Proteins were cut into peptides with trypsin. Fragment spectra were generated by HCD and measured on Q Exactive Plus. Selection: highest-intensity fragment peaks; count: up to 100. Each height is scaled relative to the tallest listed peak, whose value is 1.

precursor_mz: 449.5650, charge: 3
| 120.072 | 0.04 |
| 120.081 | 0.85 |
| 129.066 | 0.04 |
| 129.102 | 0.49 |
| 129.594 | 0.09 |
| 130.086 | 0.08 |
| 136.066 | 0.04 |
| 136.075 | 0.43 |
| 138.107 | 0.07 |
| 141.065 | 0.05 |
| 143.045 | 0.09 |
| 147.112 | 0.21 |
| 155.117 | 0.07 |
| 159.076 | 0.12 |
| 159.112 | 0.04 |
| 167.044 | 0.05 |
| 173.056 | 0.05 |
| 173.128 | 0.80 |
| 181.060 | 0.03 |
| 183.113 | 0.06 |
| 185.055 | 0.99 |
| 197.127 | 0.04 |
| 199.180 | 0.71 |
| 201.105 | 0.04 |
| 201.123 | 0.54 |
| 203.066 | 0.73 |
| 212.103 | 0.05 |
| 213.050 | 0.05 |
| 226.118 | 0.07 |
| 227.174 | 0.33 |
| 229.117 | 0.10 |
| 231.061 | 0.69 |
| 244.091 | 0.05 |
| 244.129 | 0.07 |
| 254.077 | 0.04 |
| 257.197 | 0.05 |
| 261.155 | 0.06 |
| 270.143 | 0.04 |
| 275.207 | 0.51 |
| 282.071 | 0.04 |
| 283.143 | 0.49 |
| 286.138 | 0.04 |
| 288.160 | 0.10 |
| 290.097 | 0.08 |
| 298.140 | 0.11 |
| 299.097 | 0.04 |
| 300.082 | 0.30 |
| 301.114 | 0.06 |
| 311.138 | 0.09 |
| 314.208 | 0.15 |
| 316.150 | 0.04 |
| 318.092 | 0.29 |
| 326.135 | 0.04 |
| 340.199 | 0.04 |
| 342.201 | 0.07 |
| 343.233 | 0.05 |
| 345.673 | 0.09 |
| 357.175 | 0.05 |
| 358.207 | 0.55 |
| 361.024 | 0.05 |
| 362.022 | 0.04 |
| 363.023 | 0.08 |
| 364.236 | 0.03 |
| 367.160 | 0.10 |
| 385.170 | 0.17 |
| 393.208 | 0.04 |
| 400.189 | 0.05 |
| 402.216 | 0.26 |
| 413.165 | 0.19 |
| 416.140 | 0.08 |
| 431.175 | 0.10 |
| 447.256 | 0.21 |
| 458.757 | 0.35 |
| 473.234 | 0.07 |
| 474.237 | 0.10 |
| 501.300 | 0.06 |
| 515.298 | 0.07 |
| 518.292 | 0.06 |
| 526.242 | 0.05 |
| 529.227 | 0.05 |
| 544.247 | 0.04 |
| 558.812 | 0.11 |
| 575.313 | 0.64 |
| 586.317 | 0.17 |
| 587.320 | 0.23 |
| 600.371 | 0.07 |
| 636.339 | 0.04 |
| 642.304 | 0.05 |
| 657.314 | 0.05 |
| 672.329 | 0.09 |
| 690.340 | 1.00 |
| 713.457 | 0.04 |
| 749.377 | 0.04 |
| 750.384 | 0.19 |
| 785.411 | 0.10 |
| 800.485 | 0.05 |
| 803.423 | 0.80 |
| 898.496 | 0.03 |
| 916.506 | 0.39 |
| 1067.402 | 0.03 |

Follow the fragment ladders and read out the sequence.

The precursor's neutral mass is 1345.673 Da, given m/z 449.5650 and charge 3+.

The y series goes from the C-terminus, and its starting value is water plus a proton (19.018):
y1 147.112: +128.094 = K
y2 275.207: +128.095 = K
y4 447.256: +172.049 = maybe D + G; order not shown
y5 518.292: +71.036 = A
y6 575.313: +57.021 = G
y7 690.340: +115.027 = D
y8 803.423: +113.083 = L/I
y9 916.506: +113.083 = L/I
Intact peptide (MH+) less the final y ion: 430.17 = residues left unassigned

b series, read from the N-terminus, starting from a proton (1.007):
b2 231.061: +230.054 = maybe D + D
b3 318.092: +87.031 = S
b4 431.175: +113.083 = L/I

From these steps alone: [230.054]SLLLDGA[172.049]KK. Any L could be I.

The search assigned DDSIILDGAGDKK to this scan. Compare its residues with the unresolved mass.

230.054: DD, 230.054 by calculation
172.049: GD, 172.048 by calculation
Its calculated mass is 1345.673 Da, and the precursor gives 1345.673.

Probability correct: 99%
What each peak is:
ion	m/z
int GA	129.07
y1-H2O	129.10
y2-NH3++	129.59
y1-NH3	130.09
y2++	138.11
y1	147.11
int DG	173.06
int SI-CO	173.13
int SI-H2O	183.11
int II-CO	199.18
int SI	201.12
a2	203.07
b2-H2O	213.05
int II	227.17
int LD	229.12
b2	231.06
int DGA	244.09
int DK	244.13
y2-H2O	257.20
y2	275.21
int LDG	286.14
y6++	288.16
a3	290.10
int DSI-H2O	298.14
b3-H2O	300.08
int DGAG	301.11
int SII	314.21
int DSI	316.15
b3	318.09
int ILD	342.20
y7++	345.67
int LDGA	357.18
y8-H2O++	393.21
y8++	402.22
b4-H2O	413.17
b4	431.18
y4	447.26
y9++	458.76
y10++	515.30
y5	518.29
y11++	558.81
y6	575.31
y7-H2O	672.33
y7	690.34
y8-H2O	785.41
y8	803.42
y9-H2O	898.50
y9	916.51
Likely co-fragmented peptide: FYIDPNK [z=2] - y2 261.16, b2 311.14, y3 358.21, y4 473.23, y5 586.32, y6 749.38